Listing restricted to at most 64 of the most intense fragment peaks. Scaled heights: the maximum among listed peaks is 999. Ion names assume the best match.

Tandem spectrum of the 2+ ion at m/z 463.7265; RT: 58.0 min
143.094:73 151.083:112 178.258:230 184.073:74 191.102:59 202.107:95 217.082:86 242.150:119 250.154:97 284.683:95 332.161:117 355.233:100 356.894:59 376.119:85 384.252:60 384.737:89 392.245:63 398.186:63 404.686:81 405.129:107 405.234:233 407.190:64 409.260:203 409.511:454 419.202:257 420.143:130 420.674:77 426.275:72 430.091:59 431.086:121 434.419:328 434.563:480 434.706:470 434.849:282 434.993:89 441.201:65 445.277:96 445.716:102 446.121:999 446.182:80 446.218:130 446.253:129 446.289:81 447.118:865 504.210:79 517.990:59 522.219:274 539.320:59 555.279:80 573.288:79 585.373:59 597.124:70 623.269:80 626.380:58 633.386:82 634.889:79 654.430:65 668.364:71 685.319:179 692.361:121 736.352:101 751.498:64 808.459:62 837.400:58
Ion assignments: y2 = 191.102, b2 = 217.082, y4 = 405.234, b5-H2O = 504.210, b5 = 522.219, b6 = 623.269, y7-H2O = 692.361, b7 = 736.352, b8 = 837.400
Ranking:
- SEASFTLTA [0.90]
Modifications: none; Bond coverage: 5 of 8; Protein match: A-kinase anchor protein 12 (AKAP12, Q02952); Protein positions: 1415-1423; Observed mass: 925.438 Da; Stretches of unproven order: S1-E2, A3-F5

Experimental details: The material is from Homo sapiens. Experimental condition: material: brain tumor tissue; clinical group: medulloblastoma; extract: HLA class I immunoprecipitation (W6/32). No protease was used to prepare these peptides. Fragmentation by CID; spectra measured on Orbitrap Fusion Lumos.